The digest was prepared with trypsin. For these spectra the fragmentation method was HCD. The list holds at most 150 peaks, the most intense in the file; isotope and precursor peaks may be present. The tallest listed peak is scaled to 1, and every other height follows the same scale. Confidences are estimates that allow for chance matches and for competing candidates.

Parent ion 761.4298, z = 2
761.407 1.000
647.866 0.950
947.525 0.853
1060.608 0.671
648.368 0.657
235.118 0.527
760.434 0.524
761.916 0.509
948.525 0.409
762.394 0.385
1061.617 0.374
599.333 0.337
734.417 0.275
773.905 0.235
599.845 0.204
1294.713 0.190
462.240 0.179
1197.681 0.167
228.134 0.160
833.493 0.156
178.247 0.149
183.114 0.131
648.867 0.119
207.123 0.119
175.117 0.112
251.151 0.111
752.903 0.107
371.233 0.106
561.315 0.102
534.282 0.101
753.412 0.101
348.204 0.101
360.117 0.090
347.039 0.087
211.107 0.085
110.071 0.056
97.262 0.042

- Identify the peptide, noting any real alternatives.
  - LNPHINVVTYPVR 99%

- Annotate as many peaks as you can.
  110.07,imm(H)
175.12,y1
207.12,PH-CO internal
211.11,b2-NH3
228.13,b2
235.12,PH internal
251.15,HI internal
348.20,PHI internal
371.23,y3
462.24,b4
599.33,y10++
647.87,y11++
648.37,y11++ isotope
648.87,y11++ 2nd isotope
734.42,y6
752.90,prec-NH3++
753.41,prec-NH3++ isotope
833.49,y7
947.53,y8
948.53,y8 isotope
1060.61,y9
1061.62,y9 isotope
1197.68,y10
1294.71,y11

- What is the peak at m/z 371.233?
  That's y3 at m/z 371.233, in other words the last 3 residues (PVR), charge 1+.